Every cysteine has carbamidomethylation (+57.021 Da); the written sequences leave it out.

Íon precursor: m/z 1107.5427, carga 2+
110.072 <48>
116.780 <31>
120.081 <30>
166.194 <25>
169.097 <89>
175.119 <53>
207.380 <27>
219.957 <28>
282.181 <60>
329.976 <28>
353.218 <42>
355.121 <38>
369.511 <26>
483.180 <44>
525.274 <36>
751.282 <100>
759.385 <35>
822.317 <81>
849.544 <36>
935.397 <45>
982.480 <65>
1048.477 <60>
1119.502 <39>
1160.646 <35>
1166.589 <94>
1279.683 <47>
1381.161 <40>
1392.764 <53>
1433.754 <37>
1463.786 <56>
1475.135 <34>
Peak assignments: imm(H) 110.072 | y1 175.119 | b3 355.121 | b4 483.180 | b6 751.282 | b14++ 759.385 | b7 822.317 | b8 935.397 | y8 982.480 | b9 1048.477 | b10 1119.502 | y10 1166.589 | y11 1279.683 | y12 1392.764 | y13 1463.786
Top candidate: (pyro)-QNEQMHALLAIALTMYPMR
Conf.: probable, 90%
Also possible: n/a
PTMs: cyclisation to pyroglutamate on the N-terminus | Formula: C97H156N26O27S3 | Monoisotopic mass: 2213.0795 Da | Share of listed intensity explained: 59% | Protein's organism: Homo sapiens | Measured neutral mass: 2213.071 Da | Residues whose order the peaks leave open: Q1-E3, M5-H6, A12-T14, M15-M18

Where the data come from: The specimen is from Homo sapiens. The proteins had been digested by trypsin. MS/MS on Q Exactive Plus, fragmentation by HCD.